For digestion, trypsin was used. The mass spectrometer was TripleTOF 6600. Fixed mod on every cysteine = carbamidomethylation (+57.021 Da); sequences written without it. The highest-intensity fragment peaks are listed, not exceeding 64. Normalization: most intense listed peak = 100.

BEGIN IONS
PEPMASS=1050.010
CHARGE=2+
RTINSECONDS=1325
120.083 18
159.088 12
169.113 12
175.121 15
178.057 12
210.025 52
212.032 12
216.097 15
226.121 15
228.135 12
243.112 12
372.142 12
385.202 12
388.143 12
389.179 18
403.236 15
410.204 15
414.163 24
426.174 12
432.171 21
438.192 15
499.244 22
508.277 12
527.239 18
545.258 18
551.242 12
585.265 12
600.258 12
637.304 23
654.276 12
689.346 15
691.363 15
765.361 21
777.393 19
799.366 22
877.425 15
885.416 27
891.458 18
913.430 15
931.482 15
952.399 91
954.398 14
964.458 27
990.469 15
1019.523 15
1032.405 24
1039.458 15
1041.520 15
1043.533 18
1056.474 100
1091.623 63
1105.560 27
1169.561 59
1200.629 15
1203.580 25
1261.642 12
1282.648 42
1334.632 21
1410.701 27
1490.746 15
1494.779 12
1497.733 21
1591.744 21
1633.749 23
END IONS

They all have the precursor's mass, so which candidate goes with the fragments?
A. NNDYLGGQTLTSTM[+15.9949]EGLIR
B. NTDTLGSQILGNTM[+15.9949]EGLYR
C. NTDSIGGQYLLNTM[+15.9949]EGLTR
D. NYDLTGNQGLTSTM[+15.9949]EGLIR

Selected: B, NTDTLGSQILGNTM[+15.9949]EGLYR. b and y ion matches: 1 for A, 12 for B, 2 for C and 1 for D.

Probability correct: 0.99
Fragment assignments: 175.121 (y1+), 216.097 (b2+), 414.163 (b4-H2O+), 432.171 (b4+), 527.239 (b5-H2O+), 545.258 (b5+), 799.366 (b8-H2O+), 885.416 (y7+), 913.430 (b9-NH3+), 1039.458 (y9-NH3+), 1043.533 (b10+), 1056.474 (y9+), 1105.560 (y10-CH4SO+), 1169.561 (y10+), 1282.648 (y11+), 1410.701 (y12+), 1497.733 (y13+), 1591.744 (b15+)